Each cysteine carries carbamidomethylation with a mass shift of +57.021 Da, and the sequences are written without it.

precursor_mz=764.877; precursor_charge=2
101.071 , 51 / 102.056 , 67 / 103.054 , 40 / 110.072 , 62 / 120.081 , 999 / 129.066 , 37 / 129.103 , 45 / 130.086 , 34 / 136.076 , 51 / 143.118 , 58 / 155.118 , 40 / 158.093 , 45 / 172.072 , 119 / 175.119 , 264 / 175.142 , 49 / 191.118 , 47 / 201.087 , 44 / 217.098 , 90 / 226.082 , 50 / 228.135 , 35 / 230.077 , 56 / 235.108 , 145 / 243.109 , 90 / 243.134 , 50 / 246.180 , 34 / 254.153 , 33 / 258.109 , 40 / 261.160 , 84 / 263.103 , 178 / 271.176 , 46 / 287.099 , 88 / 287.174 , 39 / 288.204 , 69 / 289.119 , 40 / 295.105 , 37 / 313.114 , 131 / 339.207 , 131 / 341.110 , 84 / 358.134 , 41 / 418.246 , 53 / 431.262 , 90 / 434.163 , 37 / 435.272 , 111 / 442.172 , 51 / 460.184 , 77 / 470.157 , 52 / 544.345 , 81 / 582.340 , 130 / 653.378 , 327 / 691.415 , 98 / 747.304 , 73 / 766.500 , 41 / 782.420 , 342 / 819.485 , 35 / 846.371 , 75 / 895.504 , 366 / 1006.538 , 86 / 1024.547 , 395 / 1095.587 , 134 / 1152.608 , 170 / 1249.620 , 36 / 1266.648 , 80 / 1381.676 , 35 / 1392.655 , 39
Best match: FDNGAELEAFFLR
Probability: 0.99
Elemental formula: C71H101N17O21
Interpreted peaks: GA-CO internal (101.071) | imm(E) (102.056) | imm(F) (120.081) | GA internal (129.066) | y1-NH3 (158.093) | NG internal (172.072) | y1 (175.119) | AE internal (201.087) | DN internal (230.077) | a2 (235.108) | NGA internal (243.109) | EL internal (243.134) | GAE internal (258.109) | FL internal (261.160) | b2 (263.103) | y2-NH3 (271.176) | DNG internal (287.099) | y2 (288.204) | DNGA internal (358.134) | y3-NH3 (418.246) | b4 (434.163) | y3 (435.272) | y4 (582.340) | y5 (653.378) | y6 (782.420) | y7 (895.504) | y8-H2O (1006.538) | y8 (1024.547) | y9 (1095.587) | y10 (1152.608) | y11-NH3 (1249.620) | y11 (1266.648) | y12 (1381.676)

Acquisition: Sample species: Methylomonas sp. Experimental condition: strain: DH-1; material: cells; medium: nitrate mineral salts medium with 20% methane. The proteins were cleaved with trypsin. The mass spectrometer used was Q Exactive Plus, with HCD as the fragmentation method.